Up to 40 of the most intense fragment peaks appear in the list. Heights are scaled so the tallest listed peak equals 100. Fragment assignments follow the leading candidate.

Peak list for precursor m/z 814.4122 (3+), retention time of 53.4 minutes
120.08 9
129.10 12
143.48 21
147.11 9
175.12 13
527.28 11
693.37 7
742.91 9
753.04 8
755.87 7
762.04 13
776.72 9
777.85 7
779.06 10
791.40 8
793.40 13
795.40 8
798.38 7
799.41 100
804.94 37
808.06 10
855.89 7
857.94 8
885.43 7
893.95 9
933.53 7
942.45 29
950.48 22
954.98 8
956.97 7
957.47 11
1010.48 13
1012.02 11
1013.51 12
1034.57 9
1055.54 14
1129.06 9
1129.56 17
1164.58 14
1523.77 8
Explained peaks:
m/z 147.11: y1 +K
m/z 933.53: y9
m/z 1034.57: y10 +T
m/z 742.91: y13^2 +RFF
m/z 857.94: y15^2 +DD
m/z 950.48: y17^2 +NA
m/z 1129.06: y19^2 +DK[+114.0317]
m/z 753.04: y19^3
m/z 1164.58: y20^2 +A
m/z 798.38: b13^2
m/z 855.89: b14^2 +D
m/z 129.10: y1-H2O
m/z 791.40: y14-H2O^2
m/z 120.08: F immonium
m/z 1129.56: y19^2 iso1
Peptide matches:
1) IADK[+114.0317]NADDRFFTSDVSVSLVK [85%]
Modifications: glutarylation on K4
Elemental formula: C107H169N27O38
Calculated mass: 2440.2122 Da
Precursor error: +1.1 ppm
Matched intensity: 28%
Bonds covered: 10 of 20
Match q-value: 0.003
Residues whose order the peaks leave open: D3-K4, N5-A6, R9-F11, V15-V20

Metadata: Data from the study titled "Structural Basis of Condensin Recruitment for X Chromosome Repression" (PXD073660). The specimen is from Caenorhabditis elegans. Experimental condition: treatment: BS3 cross-linking; dose: 0.5 mM BS3; extract: in-gel trypsin digest of cross-linked bands. Digestion: trypsin. Mass spectrometer: Orbitrap Ascend.